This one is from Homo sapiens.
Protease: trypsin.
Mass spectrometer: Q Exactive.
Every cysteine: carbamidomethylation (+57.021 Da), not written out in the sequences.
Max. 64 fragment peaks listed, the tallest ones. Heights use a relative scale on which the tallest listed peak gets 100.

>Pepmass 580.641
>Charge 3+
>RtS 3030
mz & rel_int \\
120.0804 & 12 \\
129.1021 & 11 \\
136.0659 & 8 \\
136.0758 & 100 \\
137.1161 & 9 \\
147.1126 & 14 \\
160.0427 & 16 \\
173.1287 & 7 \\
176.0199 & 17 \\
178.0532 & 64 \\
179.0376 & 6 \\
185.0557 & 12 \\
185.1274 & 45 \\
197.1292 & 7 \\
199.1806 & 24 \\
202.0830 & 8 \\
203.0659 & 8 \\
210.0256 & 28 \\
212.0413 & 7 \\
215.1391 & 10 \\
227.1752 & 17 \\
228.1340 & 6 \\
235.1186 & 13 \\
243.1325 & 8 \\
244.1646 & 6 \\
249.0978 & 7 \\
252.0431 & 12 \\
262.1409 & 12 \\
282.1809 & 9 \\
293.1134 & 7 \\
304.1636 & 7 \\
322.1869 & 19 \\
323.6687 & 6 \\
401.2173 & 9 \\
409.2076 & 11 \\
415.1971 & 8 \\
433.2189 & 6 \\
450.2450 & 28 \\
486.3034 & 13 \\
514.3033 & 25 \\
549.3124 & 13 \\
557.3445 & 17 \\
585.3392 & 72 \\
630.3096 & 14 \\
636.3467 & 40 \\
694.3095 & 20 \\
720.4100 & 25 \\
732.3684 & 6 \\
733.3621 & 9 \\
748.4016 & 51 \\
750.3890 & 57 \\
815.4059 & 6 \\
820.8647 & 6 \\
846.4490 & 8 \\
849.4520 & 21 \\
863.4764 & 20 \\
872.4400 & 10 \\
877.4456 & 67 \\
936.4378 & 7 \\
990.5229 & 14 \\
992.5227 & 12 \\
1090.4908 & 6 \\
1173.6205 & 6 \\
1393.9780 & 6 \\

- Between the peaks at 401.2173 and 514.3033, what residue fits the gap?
  The peaks are 113.0860 apart, matching leucine or isoleucine (L/I) with residue mass 113.0841.

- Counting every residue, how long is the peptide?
  14 amino acid residues.

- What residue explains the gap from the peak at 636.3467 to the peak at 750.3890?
  Delta = 114.0423; match: asparagine (N) (residue mass 114.0429).

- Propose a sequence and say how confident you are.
  R[Label:13C(6)15N(4)]AYIAYELNSVQHR[Label:13C(6)15N(4)] (0.99)

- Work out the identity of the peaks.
  136.08 (imm Y) | 185.13 (y1) | 202.08 (int. NS) | 215.14 (int. EL-CO) | 228.13 (int. LN) | 243.13 (int. EL) | 293.11 (int. YE) | 322.19 (y2) | 401.22 (b3) | 433.22 (y3-NH3) | 450.25 (y3) | 486.30 (a4) | 514.30 (b4) | 549.31 (y4) | 557.34 (a5) | 585.34 (b5) | 636.35 (y5) | 720.41 (a6) | 733.36 (y6-NH3) | 748.40 (b6) | 750.39 (y6) | 846.45 (y7-NH3) | 849.45 (a7) | 863.48 (y7) | 877.45 (b7) | 990.52 (b8) | 992.52 (y8)

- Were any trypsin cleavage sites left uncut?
  Missed sites: 0.

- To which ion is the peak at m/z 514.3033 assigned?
  The m/z 514.3033 peak is b4, meaning the first 4 residues (RAYI), charge 1+.